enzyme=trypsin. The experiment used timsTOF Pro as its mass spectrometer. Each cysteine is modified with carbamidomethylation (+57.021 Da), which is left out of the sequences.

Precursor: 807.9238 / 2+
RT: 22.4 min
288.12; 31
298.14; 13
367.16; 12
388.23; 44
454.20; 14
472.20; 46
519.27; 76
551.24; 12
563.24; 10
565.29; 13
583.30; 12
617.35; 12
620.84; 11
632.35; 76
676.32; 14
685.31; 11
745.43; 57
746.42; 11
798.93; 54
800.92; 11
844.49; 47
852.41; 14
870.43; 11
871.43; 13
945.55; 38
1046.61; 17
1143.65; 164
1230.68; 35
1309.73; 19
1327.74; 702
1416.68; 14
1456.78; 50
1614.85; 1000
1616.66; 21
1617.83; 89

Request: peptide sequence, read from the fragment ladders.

A precursor at m/z 807.9238 with charge 2+ means a neutral mass of 1613.833 Da.

From the C-terminus, the y series, with water plus one proton (19.018) as its origin:
y? 388.23: +369.21 = a gap, not read here
y? 519.27: +131.04 = M
y? 632.35: +113.08 = L/I
y? 745.43: +113.08 = L/I
y? 844.49: +99.06 = V
y? 945.55: +101.06 = T
y? 1046.61: +101.06 = T
y? 1143.65: +97.04 = P
y? 1230.68: +87.03 = S
y? 1327.74: +97.06 = P
y? 1456.78: +129.04 = E
MH+ exceeds the last y ion by 158.06, corresponding to a gap consistent with A + S, or G + T

b series read N-terminus first; origin at a proton (1.007):
b? 288.12: +287.11 = a gap consistent with T + W
b? 472.20: +184.08 = a gap consistent with P + S
b? 870.43: +398.23 = a gap, not read here

These steps get as far as <gap 158.06>EPSPTTVLLM<gap 369.21>, leaving the gaps open. I and L are not distinguished.

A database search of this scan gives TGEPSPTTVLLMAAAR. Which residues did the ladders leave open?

158.06 Da is TG, whose residues add up to 158.069.
369.21 Da is AAAR, whose residues add up to 369.212.
Whole peptide: calculated 1613.845 Da, measured 1613.833.

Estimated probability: 0.99
Labelled peaks: 388.23 = y4, 519.27 = y5, 632.35 = y6, 745.43 = y7, 844.49 = y8, 945.55 = y9, 1046.61 = y10, 1143.65 = y11, 1230.68 = y12, 1327.74 = y13, 1456.78 = y14, 288.12 = b3, 472.20 = b5, 870.43 = b9, 1309.73 = y13-H2O, 367.16 = b4-H2O, 454.20 = b5-H2O, 551.24 = b6-H2O, 852.41 = b9-H2O, 798.93 = parent-H2O²⁺, 1614.85 = parent, 583.30 = internal-PSPTTV